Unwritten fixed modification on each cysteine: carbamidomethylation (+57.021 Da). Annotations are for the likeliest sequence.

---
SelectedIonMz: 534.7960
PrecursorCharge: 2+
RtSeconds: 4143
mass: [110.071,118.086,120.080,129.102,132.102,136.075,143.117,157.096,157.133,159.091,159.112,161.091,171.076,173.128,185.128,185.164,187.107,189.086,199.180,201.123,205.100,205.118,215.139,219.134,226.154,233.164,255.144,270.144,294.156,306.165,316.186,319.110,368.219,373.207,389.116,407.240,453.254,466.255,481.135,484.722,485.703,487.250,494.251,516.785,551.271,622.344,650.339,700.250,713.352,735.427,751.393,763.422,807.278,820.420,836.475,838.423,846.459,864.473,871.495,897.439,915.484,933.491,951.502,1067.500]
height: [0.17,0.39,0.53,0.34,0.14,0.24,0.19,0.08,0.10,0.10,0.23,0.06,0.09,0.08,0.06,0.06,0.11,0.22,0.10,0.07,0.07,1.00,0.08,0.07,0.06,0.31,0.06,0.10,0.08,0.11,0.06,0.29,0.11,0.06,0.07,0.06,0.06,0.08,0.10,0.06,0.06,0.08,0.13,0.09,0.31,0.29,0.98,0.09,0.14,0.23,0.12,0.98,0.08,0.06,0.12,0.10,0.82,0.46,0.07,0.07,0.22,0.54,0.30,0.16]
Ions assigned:
* 205.118 = y2
* 650.339 = b6
* 763.422 = b7
* 846.459 = b8-H2O
* 933.491 = b9-H2O
* 864.473 = b8
* 118.086 = y1
* 129.102 = int(GV-CO)
* 551.271 = b5
* 951.502 = b9
* 622.344 = a6
* 735.427 = a7
* 189.086 = int(TS)
* 143.117 = a2
* 110.071 = immonium H
* 494.251 = b4
* 836.475 = a8
* 187.107 = y2-H2O
* 306.165 = y3
* 159.091 = immonium W
* 171.076 = int(TS-H2O)
* 157.096 = int(GV)
* 215.139 = int(LT)
* 294.156 = int(HGV)
* 466.255 = a4
* 407.240 = int(HGVL)
* 161.091 = int(TS-CO)
* 373.207 = b7-H2O++
Best candidate: GLWHGVLTSV
Estimated confidence: 0.99
Mods: none
Molecular formula: C50H77N13O13
Calculated mass: 1067.5764 Da
Intensity explained: 66%
Stretches of unproven order: G1-H4

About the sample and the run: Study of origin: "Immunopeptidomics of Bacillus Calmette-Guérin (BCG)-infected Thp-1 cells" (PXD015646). A protease was not used on the sample before the peptides were measured. Spectra from Orbitrap Fusion Lumos.